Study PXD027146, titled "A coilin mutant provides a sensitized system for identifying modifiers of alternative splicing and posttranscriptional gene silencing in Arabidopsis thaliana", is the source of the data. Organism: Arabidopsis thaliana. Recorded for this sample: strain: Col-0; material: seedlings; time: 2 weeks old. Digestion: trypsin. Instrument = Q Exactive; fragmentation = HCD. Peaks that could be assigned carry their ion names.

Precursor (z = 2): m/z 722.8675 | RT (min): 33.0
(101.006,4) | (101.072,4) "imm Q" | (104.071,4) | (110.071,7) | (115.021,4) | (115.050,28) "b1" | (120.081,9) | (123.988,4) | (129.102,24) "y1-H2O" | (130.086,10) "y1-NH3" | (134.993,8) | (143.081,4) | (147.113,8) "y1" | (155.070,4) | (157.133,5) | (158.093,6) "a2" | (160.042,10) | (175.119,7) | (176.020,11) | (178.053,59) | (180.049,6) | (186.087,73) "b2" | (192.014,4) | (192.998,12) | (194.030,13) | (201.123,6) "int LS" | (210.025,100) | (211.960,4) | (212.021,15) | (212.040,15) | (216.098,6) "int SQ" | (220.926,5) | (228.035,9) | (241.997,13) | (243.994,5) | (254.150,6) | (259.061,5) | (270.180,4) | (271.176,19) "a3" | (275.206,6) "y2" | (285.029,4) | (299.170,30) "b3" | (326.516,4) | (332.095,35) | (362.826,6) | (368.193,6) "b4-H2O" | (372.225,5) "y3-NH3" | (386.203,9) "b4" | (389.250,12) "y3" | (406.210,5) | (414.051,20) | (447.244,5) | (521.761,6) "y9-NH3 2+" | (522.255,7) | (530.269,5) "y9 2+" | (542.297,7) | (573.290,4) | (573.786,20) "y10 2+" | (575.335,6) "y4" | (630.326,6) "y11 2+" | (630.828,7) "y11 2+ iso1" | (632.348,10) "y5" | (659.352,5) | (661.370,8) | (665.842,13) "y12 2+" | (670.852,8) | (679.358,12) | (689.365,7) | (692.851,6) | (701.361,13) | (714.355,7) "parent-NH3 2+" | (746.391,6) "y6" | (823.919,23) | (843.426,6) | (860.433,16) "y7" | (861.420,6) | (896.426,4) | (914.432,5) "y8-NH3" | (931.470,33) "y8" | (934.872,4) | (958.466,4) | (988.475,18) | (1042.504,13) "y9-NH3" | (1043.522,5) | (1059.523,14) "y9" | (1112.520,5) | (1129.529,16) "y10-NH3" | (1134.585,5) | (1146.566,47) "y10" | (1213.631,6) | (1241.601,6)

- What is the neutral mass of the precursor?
  With 1.00728 as the proton mass, (m/z − 1.00728) × 2 = 1443.720 Da.

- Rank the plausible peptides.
  (+43.01)-AALSQANNGWNKK
ID confidence: highly likely
Competing matches: n/a

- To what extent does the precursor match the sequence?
  Taking 722.8682 as the calculated m/z, the error equals -1.0 ppm.

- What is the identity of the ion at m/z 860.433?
  Assignment for m/z 860.433: y7, i.e. the last 7 residues (NNGWNKK), charge 1+.

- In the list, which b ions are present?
  b1, b2, b3 and b4.